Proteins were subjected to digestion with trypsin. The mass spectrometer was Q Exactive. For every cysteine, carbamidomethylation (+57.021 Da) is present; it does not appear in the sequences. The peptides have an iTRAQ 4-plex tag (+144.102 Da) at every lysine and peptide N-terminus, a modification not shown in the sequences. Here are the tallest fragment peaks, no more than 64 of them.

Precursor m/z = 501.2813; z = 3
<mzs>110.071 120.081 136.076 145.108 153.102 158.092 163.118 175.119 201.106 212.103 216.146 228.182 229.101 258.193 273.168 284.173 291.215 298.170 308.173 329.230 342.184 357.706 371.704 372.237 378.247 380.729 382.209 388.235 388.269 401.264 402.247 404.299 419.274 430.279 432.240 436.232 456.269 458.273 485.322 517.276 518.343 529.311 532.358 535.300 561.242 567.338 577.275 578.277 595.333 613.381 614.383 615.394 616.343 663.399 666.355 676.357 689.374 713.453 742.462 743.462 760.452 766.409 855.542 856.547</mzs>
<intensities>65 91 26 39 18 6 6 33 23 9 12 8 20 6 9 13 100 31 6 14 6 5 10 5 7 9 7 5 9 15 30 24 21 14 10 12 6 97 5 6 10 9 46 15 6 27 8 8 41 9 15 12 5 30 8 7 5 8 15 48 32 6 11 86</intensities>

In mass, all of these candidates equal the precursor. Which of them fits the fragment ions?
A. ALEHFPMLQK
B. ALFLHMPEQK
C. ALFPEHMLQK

Option A: ALEHFPMLQK. Matched b and y fragment ions: 12 for A, 4 for B and 6 for C.

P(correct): 0.90
Peak annotations:
m/z 110.071: H immonium
m/z 120.081: F immonium
m/z 145.108: cleaved tag
m/z 201.106: int. PM-CO
m/z 216.146: b1
m/z 229.101: int. PM
m/z 291.215: y1
m/z 298.170: b4++
m/z 329.230: b2
m/z 342.184: int. PML
m/z 371.704: b5++
m/z 380.729: y5++
m/z 401.264: y2-H2O
m/z 402.247: y2-NH3
m/z 419.274: y2
m/z 430.279: a3
m/z 458.273: b3
m/z 532.358: y3
m/z 567.338: a4
m/z 595.333: b4
m/z 663.399: y4
m/z 760.452: y5